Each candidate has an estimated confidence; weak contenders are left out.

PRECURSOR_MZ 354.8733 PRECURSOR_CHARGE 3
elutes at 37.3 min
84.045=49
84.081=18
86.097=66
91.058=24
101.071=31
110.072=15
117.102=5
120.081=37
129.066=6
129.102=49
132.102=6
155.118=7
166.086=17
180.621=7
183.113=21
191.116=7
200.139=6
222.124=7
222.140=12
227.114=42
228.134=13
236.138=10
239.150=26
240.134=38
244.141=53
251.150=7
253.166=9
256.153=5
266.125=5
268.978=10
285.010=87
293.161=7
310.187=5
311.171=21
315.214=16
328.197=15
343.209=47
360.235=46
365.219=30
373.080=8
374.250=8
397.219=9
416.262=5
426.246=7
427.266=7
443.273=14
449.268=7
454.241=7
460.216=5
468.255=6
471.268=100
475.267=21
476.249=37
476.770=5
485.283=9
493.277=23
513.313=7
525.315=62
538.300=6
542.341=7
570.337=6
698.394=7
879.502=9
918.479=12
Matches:
1) SRVQVQKAF	confident
Modified residues: none
Calculated mass: 1061.5982 Da
Share of listed intensity explained: 49%
Backbone bonds with an ion: 6 of 8
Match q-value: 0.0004
Protein match: Apolipoprotein L6 (APOL6, Q9BWW8)
Ion assignments: 471.268 -> b4 | 244.141 -> b2 | 84.045 -> immonium Q-NH3 | 343.209 -> b3 | 227.114 -> b2-NH3 | 476.249 -> y4-NH3 | 120.081 -> immonium F | 101.071 -> immonium Q | 365.219 -> y3 | 493.277 -> y4 | 183.113 -> y3++ | 475.267 -> y4-H2O | 84.081 -> immonium K-NH3 | 166.086 -> y1 | 315.214 -> a3 | 328.197 -> internal-QKA | 443.273 -> a4 | 236.138 -> b4++ | 427.266 -> internal-VQKA | 449.268 -> b8++ | 542.341 -> a5 | 698.394 -> b6 | 454.241 -> b4-NH3 | 570.337 -> b5

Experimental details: Source species: Homo sapiens. The sample: material: lung tumor tissue; clinical group: non-small cell lung carcinoma; extract: MHC class I immunoprecipitation (W6/32), eluted peptides. No protease digestion was performed before the peptides were measured. Spectrometer: orbitrap.